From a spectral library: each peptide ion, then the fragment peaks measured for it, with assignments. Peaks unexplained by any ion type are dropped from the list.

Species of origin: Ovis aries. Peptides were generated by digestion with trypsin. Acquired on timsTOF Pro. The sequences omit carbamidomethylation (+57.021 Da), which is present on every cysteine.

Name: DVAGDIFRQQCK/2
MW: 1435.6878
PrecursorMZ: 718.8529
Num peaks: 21
215.105 14 b2
307.142 17 y2
418.181 6 y3-NH3
458.188 34 b5
481.745 5 y7-NH3 2+
490.264 12 y7 2+
571.271 5 b6
576.287 14 y9 2+
576.786 15 y9 2+ isotope
603.288 11 y10-NH3 2+
611.807 100 y10 2+
661.337 19 y11 2+
710.341 24 prec-NH3 2+
866.428 22 y6
979.533 6 y7
1102.560 6 a10
1130.561 21 b10
1134.549 5 y9-NH3
1151.559 10 y9
1152.561 12 y9 isotope
1222.593 8 y10
Confidence: very strong, 99%